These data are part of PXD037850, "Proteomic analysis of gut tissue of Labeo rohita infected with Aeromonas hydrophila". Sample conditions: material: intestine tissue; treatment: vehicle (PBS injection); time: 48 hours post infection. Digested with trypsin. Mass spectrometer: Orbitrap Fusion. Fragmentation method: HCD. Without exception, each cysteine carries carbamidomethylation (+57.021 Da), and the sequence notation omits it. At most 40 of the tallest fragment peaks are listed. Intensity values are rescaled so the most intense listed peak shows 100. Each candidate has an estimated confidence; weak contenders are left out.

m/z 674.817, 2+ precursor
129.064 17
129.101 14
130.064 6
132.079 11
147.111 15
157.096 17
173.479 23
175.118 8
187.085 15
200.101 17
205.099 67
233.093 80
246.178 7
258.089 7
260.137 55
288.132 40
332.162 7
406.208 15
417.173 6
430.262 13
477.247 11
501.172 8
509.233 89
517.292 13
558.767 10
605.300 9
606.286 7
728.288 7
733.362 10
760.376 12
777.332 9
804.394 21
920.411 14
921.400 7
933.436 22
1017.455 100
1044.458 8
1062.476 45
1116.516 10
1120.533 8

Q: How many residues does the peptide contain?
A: It contains 12 residues.

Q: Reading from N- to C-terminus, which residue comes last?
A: The residue is lysine (K).

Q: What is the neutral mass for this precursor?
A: It comes to 1347.619 Da, via (m/z − 1.00728) × 2.

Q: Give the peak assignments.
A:
* 1017.455 = y9
* 509.233 = y9^2
* 233.093 = b2
* 205.099 = a2
* 147.111 = y1
* 920.411 = y8
* 129.101 = y1-H2O
* 517.292 = y5
* 430.262 = y4
* 760.376 = y7
* 558.767 = y10^2
* 1116.516 = y10
* 501.172 = int PCQD
* 258.089 = int PC
* 332.162 = b3
* 246.178 = y2

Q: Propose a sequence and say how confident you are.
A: TMVPCQDSPSVK
Estimated probability: 99%
Further peaks fit a co-eluting peptide: TWEEAQQACVK (2+), giving b2 288.132, y3 406.208, b3 417.173, y4 477.247, y5 605.300, y6 733.362, y7 804.394, y8 933.436, y9 1062.476